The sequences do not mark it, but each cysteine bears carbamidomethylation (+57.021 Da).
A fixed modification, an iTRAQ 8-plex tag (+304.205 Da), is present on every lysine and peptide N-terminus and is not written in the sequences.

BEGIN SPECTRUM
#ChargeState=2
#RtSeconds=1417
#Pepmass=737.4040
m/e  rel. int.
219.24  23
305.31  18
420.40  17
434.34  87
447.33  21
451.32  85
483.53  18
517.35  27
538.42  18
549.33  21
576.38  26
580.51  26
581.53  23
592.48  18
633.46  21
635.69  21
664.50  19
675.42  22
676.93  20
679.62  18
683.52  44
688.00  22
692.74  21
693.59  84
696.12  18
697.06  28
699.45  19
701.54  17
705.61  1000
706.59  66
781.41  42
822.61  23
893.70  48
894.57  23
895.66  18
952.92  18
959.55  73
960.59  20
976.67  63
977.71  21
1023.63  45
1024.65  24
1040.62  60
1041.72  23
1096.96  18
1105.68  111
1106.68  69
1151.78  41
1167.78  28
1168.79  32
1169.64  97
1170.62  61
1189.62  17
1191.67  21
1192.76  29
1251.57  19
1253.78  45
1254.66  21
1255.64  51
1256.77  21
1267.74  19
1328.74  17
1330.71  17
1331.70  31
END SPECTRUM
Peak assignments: b1 = 434.34, y5(2+) = 447.33, y1 = 451.32, y2 = 580.51, y3-18 = 675.42, y3 = 693.59, b4 = 781.41, y4 = 822.61, y5 = 893.70, y6 = 1040.62, y6+i = 1041.72
Likeliest peptide: EM[+15.9949]AELEK, 0.90
Error: -4.9 ppm
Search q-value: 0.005
From protein: COMM domain-containing protein 5 (Commd5, Q9ERR2)
Protein positions: 210-216
Residues the ladder does not order: none

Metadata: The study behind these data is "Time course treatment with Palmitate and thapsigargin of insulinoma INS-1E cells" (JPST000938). Species: Rattus rattus. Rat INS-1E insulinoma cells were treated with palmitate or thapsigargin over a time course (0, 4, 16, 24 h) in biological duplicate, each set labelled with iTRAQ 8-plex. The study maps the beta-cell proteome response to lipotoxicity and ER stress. Sample conditions: material: INS-1E insulinoma cells; strain: INS-1E. Digested with trypsin. Note that the data were acquired on LTQ Orbitrap Velos with CID fragmentation. Low-resolution MS/MS; allow 0.5 m/z on fragment masses.